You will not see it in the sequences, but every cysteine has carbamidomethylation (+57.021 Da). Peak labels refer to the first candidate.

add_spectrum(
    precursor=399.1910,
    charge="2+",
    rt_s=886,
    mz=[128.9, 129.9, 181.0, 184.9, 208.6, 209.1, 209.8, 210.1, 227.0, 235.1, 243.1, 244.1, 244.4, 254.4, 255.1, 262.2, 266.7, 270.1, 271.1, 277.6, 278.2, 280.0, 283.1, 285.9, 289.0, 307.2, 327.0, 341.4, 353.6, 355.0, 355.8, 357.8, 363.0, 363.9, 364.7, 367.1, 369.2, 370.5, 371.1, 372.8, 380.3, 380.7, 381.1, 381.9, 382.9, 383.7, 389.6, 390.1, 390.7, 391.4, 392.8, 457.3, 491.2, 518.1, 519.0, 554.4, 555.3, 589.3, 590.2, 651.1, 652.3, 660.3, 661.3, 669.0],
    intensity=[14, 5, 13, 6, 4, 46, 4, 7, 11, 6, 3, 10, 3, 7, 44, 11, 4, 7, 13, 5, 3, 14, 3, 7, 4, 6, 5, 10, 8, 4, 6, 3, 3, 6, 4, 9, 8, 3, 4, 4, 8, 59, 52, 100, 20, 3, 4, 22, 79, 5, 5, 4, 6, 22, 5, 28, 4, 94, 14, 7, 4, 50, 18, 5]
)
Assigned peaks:
| m/z | ion |
|---|---|
| 181.0 | a2 |
| 209.1 | b2 |
| 262.2 | b3-H2O |
| 280.0 | b3 |
| 307.2 | y2 |
| 390.1 | prec-H2O^2 |
| 491.2 | b5 |
| 518.1 | y4 |
| 519.0 | y4+i |
| 589.3 | y5 |
| 590.2 | y5+i |
| 651.1 | b6 |
| 660.3 | y6 |
| 661.3 | y6+i |
Call: HAAPNCK
Estimated probability: 0.99
Close rivals: none in contention
Formula: C32H52N12O10S | Monoisotopic mass: 796.3650 Da | Precursor mass error: +3.1 ppm | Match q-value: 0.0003

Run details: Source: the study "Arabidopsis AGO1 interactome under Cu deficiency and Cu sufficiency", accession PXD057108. The analysed material came from Arabidopsis thaliana. Seedlings grown 12 days on Cu-sufficient or Cu-deficient plates; TST-AGO1 complexes purified on Strep-Tactin XT; short SDS-PAGE, in-gel trypsin digestion, C18 desalting; nanoLC C18 60 min gradient, Orbitrap Fusion positive DDA Top50 with CID ion-trap MS/MS. Sample conditions: strain: Col-0; material: seedlings; time: 12 days growth; extract: Strep-Tactin affinity purification of TST-AGO1 complexes. The sample was digested using trypsin. Fragmentation: CID; instrument: Orbitrap Fusion. Fragment tolerance: 0.5 m/z.